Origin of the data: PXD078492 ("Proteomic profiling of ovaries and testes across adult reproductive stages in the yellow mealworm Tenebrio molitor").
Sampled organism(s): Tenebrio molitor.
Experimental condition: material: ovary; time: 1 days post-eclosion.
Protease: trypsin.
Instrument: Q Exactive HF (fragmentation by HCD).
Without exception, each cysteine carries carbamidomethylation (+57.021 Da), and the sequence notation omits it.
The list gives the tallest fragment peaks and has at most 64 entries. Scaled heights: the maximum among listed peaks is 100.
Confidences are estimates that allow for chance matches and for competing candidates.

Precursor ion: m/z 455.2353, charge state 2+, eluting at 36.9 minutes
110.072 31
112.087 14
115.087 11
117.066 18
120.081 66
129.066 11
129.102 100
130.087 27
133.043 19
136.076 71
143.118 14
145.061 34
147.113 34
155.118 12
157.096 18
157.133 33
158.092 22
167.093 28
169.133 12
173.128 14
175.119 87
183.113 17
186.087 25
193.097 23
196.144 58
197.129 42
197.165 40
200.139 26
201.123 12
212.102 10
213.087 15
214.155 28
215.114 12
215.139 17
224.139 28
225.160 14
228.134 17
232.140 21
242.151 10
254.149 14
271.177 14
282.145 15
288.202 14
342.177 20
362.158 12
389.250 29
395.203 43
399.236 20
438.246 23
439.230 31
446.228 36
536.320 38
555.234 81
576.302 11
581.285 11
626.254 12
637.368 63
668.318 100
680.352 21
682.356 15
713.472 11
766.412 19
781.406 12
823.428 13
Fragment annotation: 175.119 = y_1 +R | 232.140 = y_2 +G | 395.203 = y_3 +Y | 555.234 = y_4 +C | 668.318 = y_5 +L | 781.406 = y_6 +L | 242.151 = b_2 +QL | 158.092 = y_1-NH3 | 215.114 = y_2-NH3 | 224.139 = b_2-H2O | 214.155 = a_2 | 446.228 = prec-H2O++ | 112.087 = imm. R-NH3 | 133.043 = imm. C(cam) | 136.076 = imm. Y
Peptide call: QLLCYGR, very strong, 99%
Precursor mass error: +2.4 ppm
Share of listed intensity explained: 33%
Taxon: Tenebrio molitor
Order taken from the database: none